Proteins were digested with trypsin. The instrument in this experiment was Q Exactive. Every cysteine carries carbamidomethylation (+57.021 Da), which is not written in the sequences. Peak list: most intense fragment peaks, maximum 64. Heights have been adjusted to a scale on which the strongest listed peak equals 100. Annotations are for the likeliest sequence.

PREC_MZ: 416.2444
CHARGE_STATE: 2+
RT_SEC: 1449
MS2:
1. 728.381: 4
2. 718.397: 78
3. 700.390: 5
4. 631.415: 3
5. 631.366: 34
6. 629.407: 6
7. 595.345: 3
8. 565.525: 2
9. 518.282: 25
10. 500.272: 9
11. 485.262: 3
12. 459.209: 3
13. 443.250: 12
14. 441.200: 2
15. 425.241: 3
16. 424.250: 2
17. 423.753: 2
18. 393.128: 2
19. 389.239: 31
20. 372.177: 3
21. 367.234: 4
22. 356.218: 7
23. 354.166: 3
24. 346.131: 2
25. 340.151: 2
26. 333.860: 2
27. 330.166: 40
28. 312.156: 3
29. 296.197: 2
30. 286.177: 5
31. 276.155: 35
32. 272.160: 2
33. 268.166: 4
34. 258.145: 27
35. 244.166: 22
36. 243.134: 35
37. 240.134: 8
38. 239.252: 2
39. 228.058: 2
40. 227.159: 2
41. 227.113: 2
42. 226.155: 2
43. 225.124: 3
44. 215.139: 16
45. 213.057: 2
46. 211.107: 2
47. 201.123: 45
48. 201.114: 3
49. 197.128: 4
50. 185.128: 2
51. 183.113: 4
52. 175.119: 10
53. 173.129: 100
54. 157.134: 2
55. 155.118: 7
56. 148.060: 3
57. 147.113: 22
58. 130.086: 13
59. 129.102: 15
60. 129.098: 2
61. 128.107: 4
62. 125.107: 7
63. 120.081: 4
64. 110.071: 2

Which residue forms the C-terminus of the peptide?
Lysine (K).

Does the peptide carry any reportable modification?
No, nothing to report.

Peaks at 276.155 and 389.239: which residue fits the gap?
Delta = 113.084; match: leucine or isoleucine (L/I) (residue mass 113.084).

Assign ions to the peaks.
  147.113 y_1
  276.155 y_2
  389.239 y_3
  518.282 y_4
  631.366 y_5
  718.397 y_6
  201.123 b_2
  443.250 b_4
  129.102 y_1-H2O
  130.086 y_1-NH3
  258.145 y_2-H2O
  500.272 y_4-H2O
  700.390 y_6-H2O
  183.113 b_2-H2O
  296.197 b_3-H2O
  425.241 b_4-H2O
  173.129 a_2
  215.139 int LE-CO
  225.124 int LE-H2O
  243.134 int LE
  312.156 int SLE-H2O
  330.166 int SLE
  354.166 int EIE-H2O
  356.218 int LEI
  372.177 int EIE
  485.262 int LEIE

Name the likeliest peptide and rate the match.
1. LSLEIEK | 99%

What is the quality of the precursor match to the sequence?
Theoretical m/z 416.2447; mass error -0.8 ppm.

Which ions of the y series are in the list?
y1, y2, y3, y4, y5 and y6.